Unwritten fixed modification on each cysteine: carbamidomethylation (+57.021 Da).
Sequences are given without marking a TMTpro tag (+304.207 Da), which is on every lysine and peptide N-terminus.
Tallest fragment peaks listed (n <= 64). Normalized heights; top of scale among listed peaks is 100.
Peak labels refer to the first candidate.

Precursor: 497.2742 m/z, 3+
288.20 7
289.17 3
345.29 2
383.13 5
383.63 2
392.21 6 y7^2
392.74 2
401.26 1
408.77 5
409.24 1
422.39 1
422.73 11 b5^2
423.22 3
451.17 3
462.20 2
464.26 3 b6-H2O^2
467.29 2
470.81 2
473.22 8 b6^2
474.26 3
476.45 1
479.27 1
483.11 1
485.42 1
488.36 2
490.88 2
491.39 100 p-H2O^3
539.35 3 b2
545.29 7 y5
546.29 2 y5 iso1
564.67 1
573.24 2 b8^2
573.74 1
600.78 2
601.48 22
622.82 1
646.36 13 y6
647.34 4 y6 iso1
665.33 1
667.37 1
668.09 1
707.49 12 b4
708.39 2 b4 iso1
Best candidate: YAPAHTAEVAR
Confidence: 99%
Modifications: only the fixed ones
Chemical formula: C60[13C]7H105N17[15N]2O19
Calculated monoisotopic mass: 1488.8010 Da
Intensity explained: 68%
Bond coverage: 5 of 10
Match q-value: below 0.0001
Protein: Aldo-keto reductase (KY5_0368, A0A291Q1L5)
Order not fixed by the main ion series: Y1-A2, P3-A4, A7-E8, V9-R11

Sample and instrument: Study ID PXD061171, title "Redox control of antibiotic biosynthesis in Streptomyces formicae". The sample analysed here came from Streptomyces formicae. The sample: material: whole-cell biomass; medium: SFM agar; time: 5 days growth. Enzyme: trypsin. Which instrument and fragmentation? Orbitrap Eclipse and CID. Fragments were measured at unit resolution, so match them within 0.5 m/z.